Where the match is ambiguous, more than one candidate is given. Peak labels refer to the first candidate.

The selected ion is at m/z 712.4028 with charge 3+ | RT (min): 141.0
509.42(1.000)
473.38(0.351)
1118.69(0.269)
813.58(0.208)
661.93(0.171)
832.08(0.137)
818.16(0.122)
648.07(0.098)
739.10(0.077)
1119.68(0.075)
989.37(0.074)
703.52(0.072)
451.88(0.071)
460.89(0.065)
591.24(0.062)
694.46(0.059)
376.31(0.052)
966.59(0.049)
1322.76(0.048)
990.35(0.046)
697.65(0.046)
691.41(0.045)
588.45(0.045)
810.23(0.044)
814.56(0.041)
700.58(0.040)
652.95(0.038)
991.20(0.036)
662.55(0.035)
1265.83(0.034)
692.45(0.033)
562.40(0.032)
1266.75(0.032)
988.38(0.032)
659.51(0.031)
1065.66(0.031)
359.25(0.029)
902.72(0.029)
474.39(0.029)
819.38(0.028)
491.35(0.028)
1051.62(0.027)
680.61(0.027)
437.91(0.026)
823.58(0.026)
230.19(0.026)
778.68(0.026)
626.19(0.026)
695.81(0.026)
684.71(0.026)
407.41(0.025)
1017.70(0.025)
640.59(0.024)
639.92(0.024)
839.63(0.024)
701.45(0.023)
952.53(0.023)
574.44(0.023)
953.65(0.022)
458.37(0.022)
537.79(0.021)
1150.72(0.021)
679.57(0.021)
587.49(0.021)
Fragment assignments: y1 (376.31), y2 (473.38), y2 isotope (474.39), b4 2+ (509.42), b1 (587.49), b6 2+ (588.45), y3 (659.51), b7 2+ (661.93), b9 2+ (739.10), y5 (813.58), y5 isotope (814.56), b10 2+ (832.08), b3 (902.72), b4 (1017.70), y8 (1118.69), y8 isotope (1119.68), b7 (1322.76)
Sequence: (+229.16)-K(+229.16)WEN(+0.98)GTFPGWPK(+229.16), probability 99%
Chemical formula: C94[13C]12H154N19[15N]3O24
Error: +2.1 ppm
Share of listed intensity explained: 59%
Cleavages seen: 8 of 11
Source protein: Splicing factor 3A subunit 3 (SF3A3, Q12874)
Stretches of unproven order: W2-E3, G5-T6, P8-G9

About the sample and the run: Sample: Homo sapiens. Sample details: run type: fraction series; strain: Jurkat; material: cells; health: T-cell acute lymphoblastic leukemia cell line; time: 4 hours; tmt channels: vehicle (DMSO) x3, ALV1 1 µM, ALV2 1 µM; fraction: 22. Protein cleavage by trypsin. MS/MS on Orbitrap Fusion Lumos, fragmentation by CID. Expect fragment mass errors of up to 0.5 m/z.